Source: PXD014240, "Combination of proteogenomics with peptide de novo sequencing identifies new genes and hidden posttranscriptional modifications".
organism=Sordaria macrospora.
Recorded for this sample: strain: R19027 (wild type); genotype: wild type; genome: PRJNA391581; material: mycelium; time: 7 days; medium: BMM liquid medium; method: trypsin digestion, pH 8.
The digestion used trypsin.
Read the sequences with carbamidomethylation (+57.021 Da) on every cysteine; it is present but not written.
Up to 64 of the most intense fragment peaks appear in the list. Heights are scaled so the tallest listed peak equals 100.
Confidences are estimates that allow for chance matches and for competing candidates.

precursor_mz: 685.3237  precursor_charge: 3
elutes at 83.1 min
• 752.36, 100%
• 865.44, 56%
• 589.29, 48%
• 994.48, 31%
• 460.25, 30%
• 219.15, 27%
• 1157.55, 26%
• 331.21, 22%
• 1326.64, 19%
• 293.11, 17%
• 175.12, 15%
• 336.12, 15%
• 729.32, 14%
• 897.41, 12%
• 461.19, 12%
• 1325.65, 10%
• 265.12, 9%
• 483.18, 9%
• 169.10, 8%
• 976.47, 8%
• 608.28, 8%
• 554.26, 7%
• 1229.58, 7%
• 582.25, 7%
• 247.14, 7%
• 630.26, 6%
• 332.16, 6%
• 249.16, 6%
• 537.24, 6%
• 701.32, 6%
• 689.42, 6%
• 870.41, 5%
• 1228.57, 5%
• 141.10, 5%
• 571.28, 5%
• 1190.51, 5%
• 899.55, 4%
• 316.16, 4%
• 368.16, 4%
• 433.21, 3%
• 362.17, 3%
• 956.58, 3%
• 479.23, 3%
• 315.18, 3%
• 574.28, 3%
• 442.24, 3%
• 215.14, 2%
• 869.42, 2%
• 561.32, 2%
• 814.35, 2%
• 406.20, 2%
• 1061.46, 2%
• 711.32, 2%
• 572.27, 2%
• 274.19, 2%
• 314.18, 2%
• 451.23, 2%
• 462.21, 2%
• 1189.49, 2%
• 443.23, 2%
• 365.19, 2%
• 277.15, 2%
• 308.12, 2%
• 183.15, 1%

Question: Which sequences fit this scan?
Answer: FVDGYFPAYELYEEGVR
Confidence in the match: almost certain

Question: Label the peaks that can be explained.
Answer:
141.10	int PA-CO
169.10	int PA
175.12	y1
219.15	a2
247.14	b2
249.16	int LY-CO
265.12	int YE-CO
274.19	y2
277.15	int LY
293.11	int YE
314.18	y3-NH3
316.16	int FPA
331.21	y3
332.16	int PAY
336.12	int DGY
362.17	b3
368.16	int GYF
406.20	int YEL
442.24	y4-H2O
443.23	y4-NH3
460.25	y4
479.23	int YFPA
483.18	int DGYF
554.26	a5
571.28	y5-H2O
574.28	int PAYEL
582.25	b5
589.29	y5
711.32	b6-H2O
729.32	b6
752.36	y6
865.44	y7
869.42	a8
897.41	b8
976.47	y8-H2O
994.48	y8
1157.55	y9
1325.65	y11

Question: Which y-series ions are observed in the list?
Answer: y1, y2, y3, y4, y5, y6, y7, y8, y9 and y11.

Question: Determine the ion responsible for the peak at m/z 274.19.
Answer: The peak at m/z 274.19 is the ion y2, which here means the last 2 residues (VR), charge 1+.